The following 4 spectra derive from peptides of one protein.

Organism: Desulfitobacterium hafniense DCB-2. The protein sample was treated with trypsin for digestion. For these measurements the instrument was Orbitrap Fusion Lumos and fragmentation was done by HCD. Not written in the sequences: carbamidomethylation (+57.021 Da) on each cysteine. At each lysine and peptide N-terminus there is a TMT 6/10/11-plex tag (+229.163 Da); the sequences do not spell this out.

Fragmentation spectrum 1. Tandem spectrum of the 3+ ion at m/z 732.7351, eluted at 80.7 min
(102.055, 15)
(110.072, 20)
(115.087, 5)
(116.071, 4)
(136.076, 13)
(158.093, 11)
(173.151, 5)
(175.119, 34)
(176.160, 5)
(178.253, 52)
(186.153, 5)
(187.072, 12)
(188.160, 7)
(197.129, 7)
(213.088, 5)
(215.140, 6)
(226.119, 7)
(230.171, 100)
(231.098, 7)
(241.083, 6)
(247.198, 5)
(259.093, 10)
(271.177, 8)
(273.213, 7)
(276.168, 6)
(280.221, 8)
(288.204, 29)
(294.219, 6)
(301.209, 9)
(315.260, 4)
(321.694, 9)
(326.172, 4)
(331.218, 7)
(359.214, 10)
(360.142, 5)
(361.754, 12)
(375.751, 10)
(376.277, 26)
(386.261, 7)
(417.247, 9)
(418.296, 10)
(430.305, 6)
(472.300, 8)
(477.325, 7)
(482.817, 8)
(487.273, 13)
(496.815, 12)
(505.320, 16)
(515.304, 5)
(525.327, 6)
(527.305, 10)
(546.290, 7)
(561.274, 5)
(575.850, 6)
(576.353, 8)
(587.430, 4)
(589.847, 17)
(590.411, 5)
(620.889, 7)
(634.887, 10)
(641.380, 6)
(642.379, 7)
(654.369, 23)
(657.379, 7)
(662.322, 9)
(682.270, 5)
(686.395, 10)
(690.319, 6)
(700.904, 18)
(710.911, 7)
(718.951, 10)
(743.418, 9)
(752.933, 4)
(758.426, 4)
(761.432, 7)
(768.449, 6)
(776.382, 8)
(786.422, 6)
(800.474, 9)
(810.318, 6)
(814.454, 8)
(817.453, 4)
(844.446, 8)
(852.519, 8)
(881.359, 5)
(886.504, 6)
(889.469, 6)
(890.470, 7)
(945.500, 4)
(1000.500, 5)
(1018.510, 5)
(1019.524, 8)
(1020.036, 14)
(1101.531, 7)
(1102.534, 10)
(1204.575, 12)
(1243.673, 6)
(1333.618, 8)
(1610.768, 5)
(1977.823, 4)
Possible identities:
  KYLEGEELTEEEIR - 99%
Annotated peaks: 175.119 -> y1 | 288.204 -> y2 | 417.247 -> y3 | 546.290 -> y4 | 776.382 -> y6 | 889.469 -> y7 | 1018.510 -> y8 | 1204.575 -> y10 | 1333.618 -> y11 | 587.430 -> b1 | 294.219 -> b1²⁺ | 375.751 -> b2²⁺ | 496.815 -> b4²⁺ | 525.327 -> b5²⁺ | 589.847 -> b6²⁺ | 654.369 -> b7²⁺ | 710.911 -> b8²⁺ | 761.432 -> b9²⁺ | 890.470 -> b11²⁺ | 158.093 -> y1-NH3 | 271.177 -> y2-NH3 | 1000.500 -> y8-H2O | 360.142 -> internal TEE | 102.055 -> immonium E | 136.076 -> immonium Y | 230.171 -> cleaved tag

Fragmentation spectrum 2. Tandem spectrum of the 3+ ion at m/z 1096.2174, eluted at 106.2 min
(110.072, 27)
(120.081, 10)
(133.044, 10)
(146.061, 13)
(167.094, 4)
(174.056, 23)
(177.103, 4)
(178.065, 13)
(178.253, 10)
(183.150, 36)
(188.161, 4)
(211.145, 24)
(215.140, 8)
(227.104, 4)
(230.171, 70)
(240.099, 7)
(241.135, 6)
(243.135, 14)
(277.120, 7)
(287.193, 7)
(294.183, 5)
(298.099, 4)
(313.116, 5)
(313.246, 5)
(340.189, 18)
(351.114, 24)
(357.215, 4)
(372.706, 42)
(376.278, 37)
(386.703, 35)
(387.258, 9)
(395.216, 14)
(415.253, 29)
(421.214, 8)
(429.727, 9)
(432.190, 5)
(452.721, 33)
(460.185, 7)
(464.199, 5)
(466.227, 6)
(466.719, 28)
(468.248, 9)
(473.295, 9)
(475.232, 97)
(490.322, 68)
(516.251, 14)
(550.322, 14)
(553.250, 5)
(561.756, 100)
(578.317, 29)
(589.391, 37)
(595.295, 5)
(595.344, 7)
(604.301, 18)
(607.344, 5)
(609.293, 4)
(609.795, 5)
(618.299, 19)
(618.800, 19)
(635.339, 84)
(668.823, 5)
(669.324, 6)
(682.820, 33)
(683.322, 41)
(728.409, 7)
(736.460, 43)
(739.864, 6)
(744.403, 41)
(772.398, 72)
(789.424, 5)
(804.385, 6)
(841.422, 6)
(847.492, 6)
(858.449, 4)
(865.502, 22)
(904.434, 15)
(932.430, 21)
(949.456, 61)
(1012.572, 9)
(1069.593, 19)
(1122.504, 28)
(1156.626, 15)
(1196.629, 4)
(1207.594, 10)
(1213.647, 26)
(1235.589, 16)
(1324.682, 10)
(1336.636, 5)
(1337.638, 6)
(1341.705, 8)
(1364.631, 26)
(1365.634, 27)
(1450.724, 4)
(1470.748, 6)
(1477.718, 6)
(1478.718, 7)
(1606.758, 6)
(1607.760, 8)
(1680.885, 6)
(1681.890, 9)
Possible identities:
  GQYGHCW[+3.9949]IEIEPLEQGSGFEFVNK - 90%
Annotated peaks: 376.278 -> y1 | 490.322 -> y2 | 589.391 -> y3 | 736.460 -> y4 | 865.502 -> y5 | 1012.572 -> y6 | 1069.593 -> y7 | 1156.626 -> y8 | 1213.647 -> y9 | 1341.705 -> y10 | 1470.748 -> y11 | 1680.885 -> y13 | 287.193 -> b1 | 415.253 -> b2 | 578.317 -> b3 | 635.339 -> b4 | 772.398 -> b5 | 386.703 -> b5²⁺ | 932.430 -> b6 | 466.719 -> b6²⁺ | 1122.504 -> b7 | 561.756 -> b7²⁺ | 1235.589 -> b8 | 618.299 -> b8²⁺ | 1364.631 -> b9 | 682.820 -> b9²⁺ | 1477.718 -> b10 | 1606.758 -> b11 | 473.295 -> y2-NH3 | 847.492 -> y5-H2O | 1196.629 -> y9-NH3 | 1324.682 -> y10-NH3 | 609.293 -> b8-H2O²⁺ | 387.258 -> a2 | 550.322 -> a3 | 607.344 -> a4 | 744.403 -> a5 | 904.434 -> a6 | 1207.594 -> a8 | 1336.636 -> a9 | 183.150 -> internal PL-CO | 211.145 -> internal PL | 215.140 -> internal IE-CO | 227.104 -> internal EP | 243.135 -> internal IE | 277.120 -> internal FE | 298.099 -> internal HC | 340.189 -> internal IEP | 351.114 -> internal CW[+3.9949] | 464.199 -> internal CW[+3.9949]I | 468.248 -> internal PLEQ | 110.072 -> immonium H | 120.081 -> immonium F | 133.044 -> immonium C(cam) | 230.171 -> cleaved tag | 609.795 -> b8-H2O²⁺ M+1 | 618.800 -> b8²⁺ M+1 | 683.322 -> b9²⁺ M+1 | 1337.638 -> a9 M+1 | 1365.634 -> b9 M+1 | 1478.718 -> b10 M+1 | 1607.760 -> b11 M+1 | 1681.890 -> y13 M+1

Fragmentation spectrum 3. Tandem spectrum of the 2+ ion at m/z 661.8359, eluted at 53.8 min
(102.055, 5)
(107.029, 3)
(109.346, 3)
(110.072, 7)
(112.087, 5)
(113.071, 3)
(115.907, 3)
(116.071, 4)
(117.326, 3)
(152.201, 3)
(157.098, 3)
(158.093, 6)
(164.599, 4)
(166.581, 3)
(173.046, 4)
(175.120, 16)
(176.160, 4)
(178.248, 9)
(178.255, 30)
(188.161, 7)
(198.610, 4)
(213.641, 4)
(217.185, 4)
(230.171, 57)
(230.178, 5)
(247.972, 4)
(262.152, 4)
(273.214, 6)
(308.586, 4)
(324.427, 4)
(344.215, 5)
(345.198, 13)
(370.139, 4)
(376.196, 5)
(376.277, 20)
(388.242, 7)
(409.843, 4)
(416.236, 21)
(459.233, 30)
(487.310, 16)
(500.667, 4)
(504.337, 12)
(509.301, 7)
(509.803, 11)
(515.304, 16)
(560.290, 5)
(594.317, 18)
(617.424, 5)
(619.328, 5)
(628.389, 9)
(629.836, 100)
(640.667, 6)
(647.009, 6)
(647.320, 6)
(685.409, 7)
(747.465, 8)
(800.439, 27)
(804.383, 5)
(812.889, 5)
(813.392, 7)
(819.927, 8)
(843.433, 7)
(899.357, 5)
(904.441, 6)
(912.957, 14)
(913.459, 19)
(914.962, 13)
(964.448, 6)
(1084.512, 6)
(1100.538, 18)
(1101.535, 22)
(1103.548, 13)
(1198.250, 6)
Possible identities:
  GEVIGDM[+15.9949]NSR - 99%
Annotated peaks: 175.120 -> y1 | 262.152 -> y2 | 376.196 -> y3 | 416.236 -> b2 | 515.304 -> b3 | 628.389 -> b4 | 685.409 -> b5 | 800.439 -> b6 | 158.093 -> y1-NH3 | 459.233 -> y4-CH4SO | 843.433 -> y8-CH4SO | 388.242 -> a2 | 487.310 -> a3 | 629.836 -> p-CH4SO²⁺ | 102.055 -> immonium E | 112.087 -> immonium R-NH3 | 230.171 -> cleaved tag

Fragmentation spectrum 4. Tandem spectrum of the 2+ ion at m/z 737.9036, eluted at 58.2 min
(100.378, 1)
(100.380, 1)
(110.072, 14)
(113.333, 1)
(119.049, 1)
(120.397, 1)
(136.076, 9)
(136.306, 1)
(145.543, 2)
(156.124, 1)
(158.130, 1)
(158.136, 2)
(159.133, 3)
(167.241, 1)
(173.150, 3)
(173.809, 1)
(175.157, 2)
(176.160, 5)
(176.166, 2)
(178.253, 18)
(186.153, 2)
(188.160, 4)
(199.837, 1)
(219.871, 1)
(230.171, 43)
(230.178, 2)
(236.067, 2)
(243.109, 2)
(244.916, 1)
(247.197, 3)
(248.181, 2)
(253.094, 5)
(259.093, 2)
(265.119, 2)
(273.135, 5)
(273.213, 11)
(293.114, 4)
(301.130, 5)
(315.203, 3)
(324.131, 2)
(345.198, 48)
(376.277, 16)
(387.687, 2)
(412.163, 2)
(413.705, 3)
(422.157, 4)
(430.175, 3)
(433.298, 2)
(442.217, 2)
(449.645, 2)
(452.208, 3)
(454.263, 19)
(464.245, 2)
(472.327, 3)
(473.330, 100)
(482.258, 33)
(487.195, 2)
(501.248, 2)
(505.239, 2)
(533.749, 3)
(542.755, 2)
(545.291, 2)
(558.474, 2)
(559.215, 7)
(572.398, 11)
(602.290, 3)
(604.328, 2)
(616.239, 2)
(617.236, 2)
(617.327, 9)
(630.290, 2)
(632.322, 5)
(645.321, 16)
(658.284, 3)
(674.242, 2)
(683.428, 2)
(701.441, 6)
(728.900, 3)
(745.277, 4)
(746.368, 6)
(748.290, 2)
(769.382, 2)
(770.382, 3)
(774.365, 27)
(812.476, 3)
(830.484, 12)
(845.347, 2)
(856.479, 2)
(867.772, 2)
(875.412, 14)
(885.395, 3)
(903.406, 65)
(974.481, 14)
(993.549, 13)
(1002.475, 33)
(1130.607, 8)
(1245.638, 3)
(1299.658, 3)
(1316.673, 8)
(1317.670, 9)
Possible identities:
  DHYEEVPK - 99%
Annotated peaks: 376.277 -> y1 | 473.330 -> y2 | 572.398 -> y3 | 701.441 -> y4 | 830.484 -> y5 | 993.549 -> y6 | 1130.607 -> y7 | 345.198 -> b1 | 482.258 -> b2 | 645.321 -> b3 | 774.365 -> b4 | 387.687 -> b4²⁺ | 903.406 -> b5 | 452.208 -> b5²⁺ | 1002.475 -> b6 | 683.428 -> y4-H2O | 812.476 -> y5-H2O | 464.245 -> b2-H2O | 885.395 -> b5-H2O | 454.263 -> a2 | 617.327 -> a3 | 746.368 -> a4 | 875.412 -> a5 | 974.481 -> a6 | 728.900 -> p-H2O²⁺ | 259.093 -> internal EE | 265.119 -> internal YE-CO | 273.135 -> internal HY-CO | 293.114 -> internal YE | 301.130 -> internal HY | 412.163 -> internal HYE-H2O | 422.157 -> internal YEE | 430.175 -> internal HYE | 559.215 -> internal HYEE | 110.072 -> immonium H | 136.076 -> immonium Y | 230.171 -> cleaved tag

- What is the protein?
  Elongation factor G (fusA, B8G1W3).

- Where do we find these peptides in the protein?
  KYLEGEELTEEEIR (228-241), GQYGHCWIEIEPLEQGSGFEFVNK (503-526), GEVIGDMNSR (616-625), DHYEEVPK (672-679).

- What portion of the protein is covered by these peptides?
  Of 692 residues, they cover 56 (8%).